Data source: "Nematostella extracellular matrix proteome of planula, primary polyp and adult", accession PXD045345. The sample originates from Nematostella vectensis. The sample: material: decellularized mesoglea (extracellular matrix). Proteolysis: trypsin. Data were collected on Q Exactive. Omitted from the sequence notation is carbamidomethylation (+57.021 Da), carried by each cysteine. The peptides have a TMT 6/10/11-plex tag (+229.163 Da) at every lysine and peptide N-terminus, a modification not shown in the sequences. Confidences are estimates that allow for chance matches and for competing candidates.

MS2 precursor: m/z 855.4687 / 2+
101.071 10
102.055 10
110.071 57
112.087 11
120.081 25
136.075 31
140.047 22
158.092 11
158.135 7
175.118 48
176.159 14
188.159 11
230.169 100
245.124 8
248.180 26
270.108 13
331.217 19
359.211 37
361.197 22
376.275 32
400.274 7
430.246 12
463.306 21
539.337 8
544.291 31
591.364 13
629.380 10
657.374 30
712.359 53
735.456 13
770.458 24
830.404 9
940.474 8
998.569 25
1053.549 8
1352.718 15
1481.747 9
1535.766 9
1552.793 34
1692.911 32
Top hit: EANIIIDYSSLSR
ID confidence: confident
Molecular formula: C72[13C]4H125N18[15N]O25; Theoretical neutral mass: 1708.9199 Da; Precursor error: +1.7 ppm; Bond coverage: 7 of 12; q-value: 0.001; From protein: Structural maintenance of chromosomes protein (NEMVEDRAFT_v1g237840, A7RFF3); Protein positions: 966-978; Precursor neutral mass: 1708.923 Da
Labelled peaks:
230.169: intact tag
712.359: y6
175.118: y1
359.211: b1
136.075: immonium Y
544.291: b3
657.374: b4
998.569: b7
770.458: b5
331.217: a1
430.246: b2
158.092: y1-NH3
112.087: immonium R-NH3
629.380: a4
102.055: immonium E
245.124: y2-NH3
1053.549: y9
940.474: y8